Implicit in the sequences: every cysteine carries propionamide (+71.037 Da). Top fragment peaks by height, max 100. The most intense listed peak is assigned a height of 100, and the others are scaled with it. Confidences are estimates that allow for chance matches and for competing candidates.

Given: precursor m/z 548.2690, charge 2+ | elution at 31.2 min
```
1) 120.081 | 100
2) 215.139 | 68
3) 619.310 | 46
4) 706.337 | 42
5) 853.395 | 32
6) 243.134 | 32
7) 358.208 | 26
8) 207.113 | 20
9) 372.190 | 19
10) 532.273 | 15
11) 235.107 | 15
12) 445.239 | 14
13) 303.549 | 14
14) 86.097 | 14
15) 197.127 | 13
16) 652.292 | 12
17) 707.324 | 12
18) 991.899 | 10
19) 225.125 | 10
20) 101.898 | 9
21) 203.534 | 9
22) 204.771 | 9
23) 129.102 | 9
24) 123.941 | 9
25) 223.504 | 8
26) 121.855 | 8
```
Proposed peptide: ELFSSSSPNK
Conf.: near certain, 99%
PTMs: none | Backbone bonds with an ion: 6 of 9 | Species: Bos taurus | Order not fixed by the main ion series: E1-L2, P8-K10
Annotated peaks: 120.081 imm(F) | 215.139 a2 | 619.310 y6 | 706.337 y7 | 853.395 y8 | 243.134 b2 | 358.208 y3 | 207.113 FS-CO internal | 372.190 b3-H2O | 532.273 y5 | 235.107 FS internal | 445.239 y4 | 86.097 imm(L/I) | 225.125 b2-H2O | 129.102 y1-H2O

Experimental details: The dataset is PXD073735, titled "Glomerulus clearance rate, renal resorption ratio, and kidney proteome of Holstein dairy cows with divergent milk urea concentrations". Sample origin: Bos taurus. The sample was digested using trypsin. The experiment used Q Exactive HF as its mass spectrometer.